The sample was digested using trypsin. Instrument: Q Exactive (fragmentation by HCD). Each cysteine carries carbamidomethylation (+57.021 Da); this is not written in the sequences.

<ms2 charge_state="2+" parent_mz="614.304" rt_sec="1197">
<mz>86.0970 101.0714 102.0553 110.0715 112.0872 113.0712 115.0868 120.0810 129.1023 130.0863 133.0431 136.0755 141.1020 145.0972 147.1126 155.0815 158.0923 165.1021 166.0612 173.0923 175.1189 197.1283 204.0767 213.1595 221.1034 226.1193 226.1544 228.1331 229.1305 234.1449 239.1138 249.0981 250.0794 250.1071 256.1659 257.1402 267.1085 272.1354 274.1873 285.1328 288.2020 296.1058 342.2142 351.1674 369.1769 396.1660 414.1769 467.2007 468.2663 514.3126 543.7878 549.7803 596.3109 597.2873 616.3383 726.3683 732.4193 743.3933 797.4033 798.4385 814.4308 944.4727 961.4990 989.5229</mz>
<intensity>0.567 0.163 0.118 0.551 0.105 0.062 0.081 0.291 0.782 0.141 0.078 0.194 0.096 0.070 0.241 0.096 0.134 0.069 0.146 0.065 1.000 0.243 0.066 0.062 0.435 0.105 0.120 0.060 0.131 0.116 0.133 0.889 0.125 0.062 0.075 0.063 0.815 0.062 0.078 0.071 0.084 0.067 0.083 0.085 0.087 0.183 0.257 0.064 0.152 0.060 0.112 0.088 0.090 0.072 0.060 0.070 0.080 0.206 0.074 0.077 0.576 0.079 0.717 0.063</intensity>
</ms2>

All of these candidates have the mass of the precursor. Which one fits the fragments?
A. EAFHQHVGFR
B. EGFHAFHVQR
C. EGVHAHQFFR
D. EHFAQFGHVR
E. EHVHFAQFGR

D, namely EHFAQFGHVR. b and y ion matches: 3 for A, 2 for B, 2 for C, 9 for D and 4 for E.

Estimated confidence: confident, 99%
Ion assignments: {"101.0714": "Imm-Q", "102.0553": "a1", "110.0715": "Imm-H", "112.0872": "Imm-R-NH3", "120.0810": "Imm-F", "158.0923": "y1-NH3", "175.1189": "y1", "239.1138": "a2", "249.0981": "b2-H2O", "257.1402": "internal-HF-CO", "267.1085": "b2", "274.1873": "y2", "285.1328": "internal-HF", "396.1660": "b3-H2O", "414.1769": "b3", "467.2007": "b4-H2O", "468.2663": "y4", "549.7803": "y9++", "726.3683": "y6-NH3", "743.3933": "y6", "797.4033": "y7-NH3", "814.4308": "y7", "944.4727": "y8-NH3", "961.4990": "y8"}